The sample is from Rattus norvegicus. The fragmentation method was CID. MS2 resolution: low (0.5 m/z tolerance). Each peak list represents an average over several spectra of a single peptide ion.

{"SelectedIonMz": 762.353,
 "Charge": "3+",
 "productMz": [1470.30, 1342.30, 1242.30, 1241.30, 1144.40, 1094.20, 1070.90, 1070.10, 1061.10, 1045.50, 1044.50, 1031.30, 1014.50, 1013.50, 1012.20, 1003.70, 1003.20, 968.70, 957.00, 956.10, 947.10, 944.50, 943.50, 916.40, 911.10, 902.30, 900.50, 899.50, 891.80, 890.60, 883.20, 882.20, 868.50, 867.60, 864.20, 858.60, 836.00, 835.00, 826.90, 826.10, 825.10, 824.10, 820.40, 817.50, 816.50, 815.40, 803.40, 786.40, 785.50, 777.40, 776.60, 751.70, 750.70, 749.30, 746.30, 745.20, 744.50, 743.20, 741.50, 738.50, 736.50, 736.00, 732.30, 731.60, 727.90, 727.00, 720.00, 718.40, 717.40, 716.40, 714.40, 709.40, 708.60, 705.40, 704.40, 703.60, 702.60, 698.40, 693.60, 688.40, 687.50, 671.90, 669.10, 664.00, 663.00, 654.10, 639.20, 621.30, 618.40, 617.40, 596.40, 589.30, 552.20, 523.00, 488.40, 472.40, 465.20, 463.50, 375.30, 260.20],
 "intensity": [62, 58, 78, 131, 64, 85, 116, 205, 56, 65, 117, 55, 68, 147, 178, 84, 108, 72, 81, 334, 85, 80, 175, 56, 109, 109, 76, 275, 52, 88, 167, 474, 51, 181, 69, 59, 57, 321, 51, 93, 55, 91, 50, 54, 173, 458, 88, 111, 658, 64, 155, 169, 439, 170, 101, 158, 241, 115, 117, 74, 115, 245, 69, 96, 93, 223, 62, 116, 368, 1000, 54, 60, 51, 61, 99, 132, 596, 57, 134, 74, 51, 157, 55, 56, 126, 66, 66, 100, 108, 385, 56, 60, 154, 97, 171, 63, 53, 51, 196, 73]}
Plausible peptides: {"DFSDSSQDPDFTQVVELDLK": "confident"}
Elemental formula: C99H149N23O39
Theoretical neutral mass: 2284.0383 Da
Bond coverage: 17 of 19
Organism: Rattus norvegicus
Assigned peaks: y2 at 260.20, y3 at 375.30, b4 at 465.20, y8(2+) at 472.40, y4 at 488.40, y9(2+) at 523.00, b5 at 552.20, y10(2+) at 596.40, y5 at 617.40, y5 13C at 618.40, b11(2+) or b6-H2O at 621.30, b6 at 639.20, y11(2+) at 654.10, b12-H2O(2+) at 663.00, b12(2+) at 671.90, y6-H2O at 698.40, y12(2+) at 702.60, y6 at 716.40, y6 13C at 717.40, b13-H2O(2+) at 727.00, b13(2+) at 736.00, b7-H2O at 749.30, b14(2+) at 785.50, y7 at 815.40, y7 13C at 816.50, y14(2+) at 824.10, b15-H2O(2+) at 826.10, b15(2+) at 835.00, b8-H2O at 864.20, y15(2+) at 867.60, b8 at 882.20, b8 13C at 883.20, b16-H2O(2+) at 890.60, b16(2+) at 899.50, y16(2+) at 911.10, y8 at 943.50, y8 13C at 944.50, b17-H2O(2+) at 947.10, b17(2+) at 956.10, y17(2+) at 968.70, y18(2+) at 1012.20, b18(2+) at 1013.50, y9 at 1044.50, y9 13C at 1045.50, b19-H2O(2+) at 1061.10, b19(2+) at 1070.10, b10 at 1094.20, b11 at 1241.30, b11 13C at 1242.30, b12 at 1342.30